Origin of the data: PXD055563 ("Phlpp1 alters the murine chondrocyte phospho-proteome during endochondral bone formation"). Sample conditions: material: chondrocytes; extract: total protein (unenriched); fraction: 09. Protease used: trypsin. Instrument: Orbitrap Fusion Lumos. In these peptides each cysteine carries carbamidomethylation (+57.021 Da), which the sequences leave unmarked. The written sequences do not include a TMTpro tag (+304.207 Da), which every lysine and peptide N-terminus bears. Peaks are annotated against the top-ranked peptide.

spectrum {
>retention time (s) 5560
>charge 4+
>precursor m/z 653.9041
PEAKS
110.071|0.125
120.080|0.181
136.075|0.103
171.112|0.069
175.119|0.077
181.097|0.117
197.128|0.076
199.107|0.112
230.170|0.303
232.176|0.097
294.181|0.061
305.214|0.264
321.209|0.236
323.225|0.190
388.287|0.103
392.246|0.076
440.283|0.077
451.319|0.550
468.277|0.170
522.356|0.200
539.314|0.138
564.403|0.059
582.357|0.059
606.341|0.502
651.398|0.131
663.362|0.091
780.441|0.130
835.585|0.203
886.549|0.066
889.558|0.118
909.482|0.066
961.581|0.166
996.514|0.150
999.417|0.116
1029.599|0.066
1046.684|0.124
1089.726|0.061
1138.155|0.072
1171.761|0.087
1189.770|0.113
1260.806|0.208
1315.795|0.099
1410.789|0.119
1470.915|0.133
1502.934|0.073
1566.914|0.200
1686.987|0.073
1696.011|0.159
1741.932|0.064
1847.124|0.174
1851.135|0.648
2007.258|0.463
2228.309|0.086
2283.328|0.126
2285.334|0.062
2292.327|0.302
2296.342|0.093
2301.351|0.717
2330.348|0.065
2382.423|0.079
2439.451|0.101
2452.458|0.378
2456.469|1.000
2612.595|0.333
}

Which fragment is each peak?
451.319: y1
606.341: b3
2007.258: y12
2612.595: prec
305.214: tag ion
1566.914: b12
1470.915: y7
1046.684: y3
136.075: imm. Y
663.362: b4
392.246: b1
1029.599: b7

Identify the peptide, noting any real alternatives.
SVDGPIRLPIVDKYK, 0.99

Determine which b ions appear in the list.
b1, b3, b4, b7 and b12.

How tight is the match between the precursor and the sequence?
Error -0.4 ppm vs. calculated m/z 653.9043.

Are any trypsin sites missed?
Missed cleavages: 2; C-terminal to R7 and K13.

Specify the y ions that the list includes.
y1, y3, y7 and y12.